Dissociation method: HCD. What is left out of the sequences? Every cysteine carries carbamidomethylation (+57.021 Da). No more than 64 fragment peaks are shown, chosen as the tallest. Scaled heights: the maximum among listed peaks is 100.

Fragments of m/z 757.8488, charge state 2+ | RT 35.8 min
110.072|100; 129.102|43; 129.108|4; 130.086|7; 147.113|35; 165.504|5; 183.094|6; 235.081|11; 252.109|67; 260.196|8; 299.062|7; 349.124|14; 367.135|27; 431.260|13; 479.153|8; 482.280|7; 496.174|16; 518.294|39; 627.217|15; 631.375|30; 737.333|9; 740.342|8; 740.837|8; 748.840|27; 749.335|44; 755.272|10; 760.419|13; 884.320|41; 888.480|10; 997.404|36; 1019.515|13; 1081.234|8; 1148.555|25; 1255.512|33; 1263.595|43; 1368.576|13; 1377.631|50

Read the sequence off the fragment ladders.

The uncharged mass of the precursor at m/z 757.8488 (2+) is 1513.683 Da.

y series, read from the C-terminus, starting from water plus a proton (19.018):
y1 147.113: +128.095 = K
y2 260.196: +113.083 = L/I
y4 431.260: +171.064 = maybe G + N; order not shown
y5 518.294: +87.034 = S
y6 631.375: +113.081 = L/I
y7 760.419: +129.044 = E
y8 888.480: +128.061 = Q
y9 1019.515: +131.035 = M
y10 1148.555: +129.040 = E
y11 1263.595: +115.040 = D
y12 1377.631: +114.036 = N
From: last y ion; to: whole peptide (MH+); difference: 137.06 = H

b series, read from the N-terminus, starting from a proton (1.007):
b2 252.109: +251.102 = maybe H + N; order not shown
b3 367.135: +115.026 = D
b4 496.174: +129.039 = E
b5 627.217: +131.043 = M
b6 755.272: +128.055 = Q
b7 884.320: +129.048 = E
b8 997.404: +113.084 = L/I
b? 1255.512: +258.108 = a gap (residues unknown)
Last b ion to whole peptide (MH+, less water): 241.17 = maybe K + L/I; order not shown

What the steps support is HNDEMQELS<171.064>LK; they leave the rest open. Mass does not tell L from I, so L stands for either.

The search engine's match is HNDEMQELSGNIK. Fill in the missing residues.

GN accounts for the 171.064 gap (calc. 171.064).
Total: 1513.683 Da calculated, 1513.683 Da from the precursor.

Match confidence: 0.99
Peak annotations: 147.113 y1, 260.196 y2, 431.260 y4, 518.294 y5, 631.375 y6, 760.419 y7, 888.480 y8, 1019.515 y9, 1148.555 y10, 1263.595 y11, 1377.631 y12, 252.109 b2, 367.135 b3, 496.174 b4, 627.217 b5, 755.272 b6, 884.320 b7, 997.404 b8, 1255.512 b11, 1368.576 b12, 129.102 y1-H2O, 130.086 y1-NH3, 235.081 b2-NH3, 349.124 b3-H2O, 479.153 b4-NH3, 748.840 p-H2O^2+, 749.335 p-NH3^2+, 110.072 Imm-H